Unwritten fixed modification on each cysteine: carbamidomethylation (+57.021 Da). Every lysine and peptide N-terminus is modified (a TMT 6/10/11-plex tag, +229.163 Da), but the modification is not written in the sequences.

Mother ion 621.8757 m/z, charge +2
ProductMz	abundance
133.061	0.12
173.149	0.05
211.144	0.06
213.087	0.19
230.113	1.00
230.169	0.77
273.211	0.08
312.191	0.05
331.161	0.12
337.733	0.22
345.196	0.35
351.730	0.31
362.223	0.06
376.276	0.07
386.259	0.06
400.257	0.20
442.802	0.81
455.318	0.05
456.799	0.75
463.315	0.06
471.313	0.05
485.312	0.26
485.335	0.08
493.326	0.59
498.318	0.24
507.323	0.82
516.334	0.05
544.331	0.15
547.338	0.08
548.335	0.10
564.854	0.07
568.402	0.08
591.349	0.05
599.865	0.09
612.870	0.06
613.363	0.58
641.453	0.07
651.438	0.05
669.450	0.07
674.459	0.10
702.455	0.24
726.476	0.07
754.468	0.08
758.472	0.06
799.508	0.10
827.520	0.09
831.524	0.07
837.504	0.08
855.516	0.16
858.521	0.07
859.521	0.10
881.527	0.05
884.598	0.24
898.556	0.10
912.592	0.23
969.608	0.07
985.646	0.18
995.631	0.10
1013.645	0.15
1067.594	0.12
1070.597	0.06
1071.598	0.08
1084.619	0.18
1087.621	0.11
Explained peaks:
- 133.061: y1+
- 230.113: y2+
- 331.161: y3+
- 898.556: y6+
- 345.196: b1+
- 702.455: b2+
- 799.508: b3+
- 912.592: b4+
- 456.799: b4++
- 1013.645: b5+
- 507.323: b5++
- 213.087: y2-NH3+
- 881.527: y6-NH3+
- 995.631: b5-H2O+
- 498.318: b5-H2O++
- 547.338: b6-NH3++
- 674.459: a2+
- 884.598: a4+
- 985.646: a5+
- 612.870: precursor-H2O++
- 613.363: precursor-NH3++
- 211.144: internal-PL
- 312.191: internal-PLT
- 455.318: internal-KP
- 568.402: internal-KPL
- 669.450: internal-KPLT
- 230.169: tag ion
Call: DKPLTPN
Estimated probability: 99%
Close rivals: none
Modifications: only the fixed ones; Chemical formula: C50[13C]8H97N11[15N]2O16; Calculated monoisotopic mass: 1241.7385 Da; Bonds covered: 6 of 6; Specificity: one end was not made by the enzyme

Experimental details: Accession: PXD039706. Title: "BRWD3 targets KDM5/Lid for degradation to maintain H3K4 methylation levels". The biological source of the sample is Drosophila melanogaster. Recorded for this sample: material: embryos; time: 18-24 h after egg laying; extract: anti-HA immunoprecipitation; mixed conditions: BRWD3-HA IP and Oregon-R control IP, 3 replicates each. The proteins had been digested by trypsin. Data were collected with HCD fragmentation on Orbitrap Fusion.